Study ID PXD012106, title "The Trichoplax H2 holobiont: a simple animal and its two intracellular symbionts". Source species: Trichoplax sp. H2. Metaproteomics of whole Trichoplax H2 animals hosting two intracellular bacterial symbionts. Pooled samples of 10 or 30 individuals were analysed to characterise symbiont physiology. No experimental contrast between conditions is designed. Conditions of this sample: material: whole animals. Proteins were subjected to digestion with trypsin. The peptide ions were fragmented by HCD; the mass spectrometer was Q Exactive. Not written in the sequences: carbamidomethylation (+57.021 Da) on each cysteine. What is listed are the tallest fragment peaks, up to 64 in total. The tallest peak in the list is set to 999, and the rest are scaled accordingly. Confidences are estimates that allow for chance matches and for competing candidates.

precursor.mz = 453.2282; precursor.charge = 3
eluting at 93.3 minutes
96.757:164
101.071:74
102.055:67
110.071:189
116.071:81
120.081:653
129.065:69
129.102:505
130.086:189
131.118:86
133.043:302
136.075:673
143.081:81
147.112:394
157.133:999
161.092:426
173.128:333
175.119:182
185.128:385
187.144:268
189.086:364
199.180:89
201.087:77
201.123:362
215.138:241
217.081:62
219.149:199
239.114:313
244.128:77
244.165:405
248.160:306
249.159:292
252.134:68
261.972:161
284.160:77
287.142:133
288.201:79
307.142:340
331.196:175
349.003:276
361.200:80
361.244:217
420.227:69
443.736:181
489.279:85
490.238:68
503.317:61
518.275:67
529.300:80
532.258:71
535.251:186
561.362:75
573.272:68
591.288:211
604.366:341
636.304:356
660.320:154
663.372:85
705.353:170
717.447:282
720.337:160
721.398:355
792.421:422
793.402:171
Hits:
1. HTPATTLTDLCK | good, 90%
Chemical formula: C57H96N16O20S
Theoretical neutral mass: 1356.6708 Da
Matched intensity: 22%
Cleavages seen: 6 of 11
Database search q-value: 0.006
Protein match: Serine protease K12H4.7 (TRIADDRAFT_63413, B3S9X4)
Neutral mass: 1356.663 Da
Residues whose order the peaks leave open: H1-T2, P3-L7
Assigned peaks: y1 (147.112); y2 (307.142); y3 (420.227); y4 (535.251); y5 (636.304); b2 (239.114); y1-18 (129.102); y1-17 (130.086); b5-18 (490.238); b6-18 (591.288); immonium H (110.071); immonium C(cam) (133.043)
Likely interfering peptide: TSLTAAITK, 2+, precursor 453.27. Ions: b2 (189.086); y2 (248.160); y3 (361.244); y5 (503.317); y6 (604.366); y7 (717.447)